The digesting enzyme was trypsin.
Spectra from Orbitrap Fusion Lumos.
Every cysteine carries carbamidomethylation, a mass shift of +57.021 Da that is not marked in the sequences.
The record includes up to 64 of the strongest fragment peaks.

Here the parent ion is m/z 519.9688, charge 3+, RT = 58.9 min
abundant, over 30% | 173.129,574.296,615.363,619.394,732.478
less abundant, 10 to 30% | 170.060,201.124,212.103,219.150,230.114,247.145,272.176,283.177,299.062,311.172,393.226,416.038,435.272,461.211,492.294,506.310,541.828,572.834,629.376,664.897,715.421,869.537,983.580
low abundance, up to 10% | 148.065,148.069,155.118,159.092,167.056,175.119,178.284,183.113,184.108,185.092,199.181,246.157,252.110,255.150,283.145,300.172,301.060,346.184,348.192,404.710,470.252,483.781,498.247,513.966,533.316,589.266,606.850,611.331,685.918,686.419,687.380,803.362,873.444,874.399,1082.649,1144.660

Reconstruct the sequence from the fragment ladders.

The neutral mass calculated from the precursor m/z 519.9688 and charge 3+ is 1556.885 Da.

Stepping through the y ions from the C-terminus, beginning from water plus a proton (19.018):
y1 175.119: +156.101 = R
y2 246.157: +71.038 = A
y3 393.226: +147.069 = F
y4 506.310: +113.084 = L/I
y5 619.394: +113.084 = L/I
y6 732.478: +113.084 = L/I
y7 869.537: +137.059 = H
y8 983.580: +114.043 = N
y9 1082.649: +99.069 = V
Step from the final y ion to the whole peptide (MH+): 475.24 = an unassigned stretch

These steps get as far as <475.24>VNHLLLFAR, leaving the gaps open. I and L are not distinguished.

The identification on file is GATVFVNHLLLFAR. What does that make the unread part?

475.24: GATVF, 475.243 by calculation
Whole peptide: calculated 1556.883 Da, measured 1556.885.

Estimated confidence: almost certain, 99%
Peak annotations:
175.119: y1 +R
246.157: y2 +A
393.226: y3 +F
506.310: y4 +L
619.394: y5 +L
732.478: y6 +L
869.537: y7 +H
435.272: y7^2
983.580: y8 +N
492.294: y8^2
1082.649: y9 +V
541.828: y9^2
615.363: y10^2 +F
664.897: y11^2 +V
715.421: y12^2 +T
230.114: b3 +GAT
470.252: b9^2
483.781: y8-NH3^2
533.316: y9-NH3^2
606.850: y10-NH3^2
212.103: b3-H2O
311.172: b4-H2O
404.710: b8-H2O^2
513.966: precursor-H2O^3
173.129: int. TV-CO
183.113: int. TV-H2O
201.124: int. TV
219.150: int. VF-CO
247.145: int. VF
252.110: int. NH
348.192: int. TVF
498.247: int. FVNH